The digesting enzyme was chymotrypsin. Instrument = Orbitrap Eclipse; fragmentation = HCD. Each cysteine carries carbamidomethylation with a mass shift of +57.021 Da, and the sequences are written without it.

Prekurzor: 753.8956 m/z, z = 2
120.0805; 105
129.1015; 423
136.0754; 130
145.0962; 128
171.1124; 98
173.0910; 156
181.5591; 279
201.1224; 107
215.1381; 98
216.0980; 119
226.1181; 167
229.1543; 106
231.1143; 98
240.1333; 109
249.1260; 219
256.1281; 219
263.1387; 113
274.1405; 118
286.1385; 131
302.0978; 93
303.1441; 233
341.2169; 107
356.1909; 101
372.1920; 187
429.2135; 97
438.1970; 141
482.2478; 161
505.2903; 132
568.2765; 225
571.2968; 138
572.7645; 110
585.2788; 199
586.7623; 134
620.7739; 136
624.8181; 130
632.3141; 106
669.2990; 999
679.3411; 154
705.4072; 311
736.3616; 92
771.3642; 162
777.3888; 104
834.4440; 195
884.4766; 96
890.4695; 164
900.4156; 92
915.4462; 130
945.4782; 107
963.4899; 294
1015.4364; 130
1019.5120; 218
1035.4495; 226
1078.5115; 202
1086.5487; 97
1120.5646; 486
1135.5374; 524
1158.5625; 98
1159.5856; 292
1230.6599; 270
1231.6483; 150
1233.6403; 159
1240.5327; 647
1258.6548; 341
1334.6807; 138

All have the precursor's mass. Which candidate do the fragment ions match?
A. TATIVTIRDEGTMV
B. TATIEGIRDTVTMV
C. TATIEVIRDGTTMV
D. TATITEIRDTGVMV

TATITEIRDTGVMV (D). Matched b and y ion counts: 7 for A, 7 for B, 7 for C and 11 for D.

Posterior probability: 0.99
Ion assignments: 249.1260 y2; 777.3888 y7; 890.4695 y8; 1019.5120 y9; 1120.5646 y10; 1233.6403 y11; 1334.6807 y12; 173.0910 b2; 274.1405 b3; 1159.5856 b11; 1258.6548 b12; 231.1143 y2-18; 256.1281 b3-18; 571.2968 b11-18(2+); 145.0962 a2; 1230.6599 a12